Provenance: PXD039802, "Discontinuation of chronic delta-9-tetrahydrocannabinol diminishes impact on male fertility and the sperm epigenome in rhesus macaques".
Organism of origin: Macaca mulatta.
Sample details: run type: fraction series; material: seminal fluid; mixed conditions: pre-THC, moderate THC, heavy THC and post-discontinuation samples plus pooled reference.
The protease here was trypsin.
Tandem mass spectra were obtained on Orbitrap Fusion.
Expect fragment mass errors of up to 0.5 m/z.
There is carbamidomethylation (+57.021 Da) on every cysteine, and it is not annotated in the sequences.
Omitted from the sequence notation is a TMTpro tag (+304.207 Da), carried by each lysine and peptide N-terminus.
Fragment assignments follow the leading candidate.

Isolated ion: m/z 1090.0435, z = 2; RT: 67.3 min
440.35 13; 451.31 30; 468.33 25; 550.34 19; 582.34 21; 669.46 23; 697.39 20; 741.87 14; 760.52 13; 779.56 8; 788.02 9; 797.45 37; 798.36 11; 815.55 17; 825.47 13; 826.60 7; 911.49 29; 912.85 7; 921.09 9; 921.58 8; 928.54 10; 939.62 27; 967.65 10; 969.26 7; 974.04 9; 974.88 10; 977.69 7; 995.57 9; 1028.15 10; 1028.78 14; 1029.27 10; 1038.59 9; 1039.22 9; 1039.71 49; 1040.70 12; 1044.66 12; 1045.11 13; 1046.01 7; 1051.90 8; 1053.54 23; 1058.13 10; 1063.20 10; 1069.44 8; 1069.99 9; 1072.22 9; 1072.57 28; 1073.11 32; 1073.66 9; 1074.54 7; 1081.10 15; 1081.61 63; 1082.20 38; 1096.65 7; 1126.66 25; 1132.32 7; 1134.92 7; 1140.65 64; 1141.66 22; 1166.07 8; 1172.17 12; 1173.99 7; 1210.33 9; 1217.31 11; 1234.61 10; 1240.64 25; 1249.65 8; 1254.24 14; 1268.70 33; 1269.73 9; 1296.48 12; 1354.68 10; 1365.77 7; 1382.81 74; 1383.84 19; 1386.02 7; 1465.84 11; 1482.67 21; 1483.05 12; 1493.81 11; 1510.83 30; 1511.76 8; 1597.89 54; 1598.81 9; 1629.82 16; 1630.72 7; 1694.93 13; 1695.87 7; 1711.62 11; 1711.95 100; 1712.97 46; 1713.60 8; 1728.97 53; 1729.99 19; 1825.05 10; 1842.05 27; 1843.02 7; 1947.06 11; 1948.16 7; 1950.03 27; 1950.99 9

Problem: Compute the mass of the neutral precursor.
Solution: Result 2178.072 Da; calc: (m/z − 1.00728) × 2.

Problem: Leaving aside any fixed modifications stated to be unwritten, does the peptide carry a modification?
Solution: No, there is none to report.

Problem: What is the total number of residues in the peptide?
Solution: The peptide has 15 residues.

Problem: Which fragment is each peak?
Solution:
m/z 440.35: a1
m/z 451.31: y3
m/z 468.33: b1
m/z 550.34: y4
m/z 582.34: b2
m/z 669.46: b3
m/z 697.39: y5
m/z 779.56: b4-H2O
m/z 797.45: b4
m/z 798.36: b4 iso1
m/z 825.47: y6
m/z 826.60: y6 iso1
m/z 911.49: b5
m/z 921.58: y7-H2O
m/z 939.62: y7
m/z 1039.71: b6
m/z 1040.70: b6 iso1
m/z 1053.54: y8
m/z 1081.10: precursor-H2O++
m/z 1126.66: b7
m/z 1140.65: y9
m/z 1141.66: y9 iso1
m/z 1240.64: b8
m/z 1268.70: y10
m/z 1269.73: y10 iso1
m/z 1354.68: b9
m/z 1365.77: y11-NH3
m/z 1382.81: y11
m/z 1383.84: y11 iso1
m/z 1465.84: b10-NH3
m/z 1482.67: b10
m/z 1493.81: y12-NH3
m/z 1510.83: y12
m/z 1511.76: y12 iso1
m/z 1597.89: y13
m/z 1598.81: y13 iso1
m/z 1629.82: b11
m/z 1630.72: b11 iso1
m/z 1711.95: y14
m/z 1712.97: y14 iso1
m/z 1728.97: b12
m/z 1729.99: b12 iso1
m/z 1825.05: b13-NH3
m/z 1842.05: b13
m/z 1843.02: b13 iso1

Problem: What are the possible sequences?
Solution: YNSQNQSNNQFVLYR, probability 0.99

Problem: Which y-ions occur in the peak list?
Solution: y3, y4, y5, y6, y7, y8, y9, y10, y11, y12, y13 and y14.

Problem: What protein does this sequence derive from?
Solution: Cystatin kininogen-type domain-containing protein (KNG1, G7MK69), residues 44 to 58.

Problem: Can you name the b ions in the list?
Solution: b1, b2, b3, b4, b5, b6, b7, b8, b9, b10, b11, b12 and b13.